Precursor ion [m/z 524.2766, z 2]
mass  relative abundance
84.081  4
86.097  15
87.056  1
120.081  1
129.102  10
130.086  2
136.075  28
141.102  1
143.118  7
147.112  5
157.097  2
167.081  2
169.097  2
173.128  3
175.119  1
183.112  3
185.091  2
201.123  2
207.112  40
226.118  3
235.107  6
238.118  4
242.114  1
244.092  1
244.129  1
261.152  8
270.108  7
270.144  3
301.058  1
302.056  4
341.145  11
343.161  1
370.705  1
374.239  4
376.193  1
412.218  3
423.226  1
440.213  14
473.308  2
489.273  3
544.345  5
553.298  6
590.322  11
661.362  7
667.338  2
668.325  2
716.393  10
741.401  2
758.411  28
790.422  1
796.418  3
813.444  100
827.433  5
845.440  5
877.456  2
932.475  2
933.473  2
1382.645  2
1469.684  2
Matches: {"AYPD[Carbamidomethyl]AVLNK": "high, 90%"}
Formula: C47H74N12O15; Calculated mass: 1046.5397 Da; Intensity explained: 70%; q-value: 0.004; Observed mass: 1046.539 Da
Fragment matches: 84.081 -> K-NH3 immonium, 86.097 -> L/I immonium, 87.056 -> N immonium, 129.102 -> y1-H2O, 130.086 -> y1-NH3, 136.075 -> Y immonium, 147.112 -> y1, 207.112 -> a2, 235.107 -> b2, 242.114 -> internal PD[Carbamidomethyl]-CO, 244.092 -> internal D[Carbamidomethyl]A, 244.129 -> y2-NH3, 261.152 -> y2, 270.108 -> internal PD[Carbamidomethyl], 341.145 -> internal PD[Carbamidomethyl]A, 343.161 -> internal D[Carbamidomethyl]AV, 374.239 -> y3, 440.213 -> internal PD[Carbamidomethyl]AV, 473.308 -> y4, 544.345 -> y5, 553.298 -> internal PD[Carbamidomethyl]AVL, 667.338 -> internal PD[Carbamidomethyl]AVLN, 716.393 -> y6, 796.418 -> y7-NH3, 813.444 -> y7

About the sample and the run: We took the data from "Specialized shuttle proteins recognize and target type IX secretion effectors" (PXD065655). The sample analysed here came from Flavobacterium johnsoniae. The sample: strain: CJ1827 (streptomycin-resistant derivative of ATCC 17061); material: cell lysate; medium: Casitone Yeast Extract (CYE); extract: anti-GFP co-immunoprecipitation after DSSO cross-linking. For digestion, trypsin was used. Instrument: Q Exactive Plus. Where isotope peaks gave a fragment's charge, it was converted to its singly charged m/z.